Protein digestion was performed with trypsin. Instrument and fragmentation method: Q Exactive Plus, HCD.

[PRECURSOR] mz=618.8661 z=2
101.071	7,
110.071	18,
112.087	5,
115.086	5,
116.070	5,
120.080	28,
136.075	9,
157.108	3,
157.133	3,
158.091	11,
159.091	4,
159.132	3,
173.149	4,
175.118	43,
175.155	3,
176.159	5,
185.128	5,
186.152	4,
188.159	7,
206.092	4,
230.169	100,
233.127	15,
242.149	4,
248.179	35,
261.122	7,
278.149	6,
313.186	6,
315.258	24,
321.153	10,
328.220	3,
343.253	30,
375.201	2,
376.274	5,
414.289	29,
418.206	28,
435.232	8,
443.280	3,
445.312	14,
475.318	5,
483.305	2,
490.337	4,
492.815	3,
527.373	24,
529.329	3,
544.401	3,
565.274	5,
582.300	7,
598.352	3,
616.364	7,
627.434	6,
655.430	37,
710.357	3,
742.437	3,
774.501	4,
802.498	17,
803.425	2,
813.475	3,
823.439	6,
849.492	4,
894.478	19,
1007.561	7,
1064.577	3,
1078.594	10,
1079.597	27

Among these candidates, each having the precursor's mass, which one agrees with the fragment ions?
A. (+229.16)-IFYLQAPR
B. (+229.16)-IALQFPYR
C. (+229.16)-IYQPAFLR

B, (+229.16)-IALQFPYR. How many b and y ions match? 3 for A, 11 for B and 3 for C.

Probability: 0.99
Fragment matches:
ion	m/z
Q immonium	101.071
R-NH3 immonium	112.087
F immonium	120.080
Y immonium	136.075
y1-H2O	157.108
int. AL-CO	157.133
y1-NH3	158.091
y1	175.118
int. AL	185.128
intact tag	230.169
int. PY-CO	233.127
int. LQ	242.149
int. PY	261.122
int. ALQ	313.186
a1	315.258
y2-NH3	321.153
b1	343.253
b2	414.289
y3-NH3	418.206
y3	435.232
b3	527.373
y4-NH3	565.274
y4	582.300
a4	627.434
b4	655.430
y5	710.357
a5	774.501
b5	802.498
y6	823.439
y7	894.478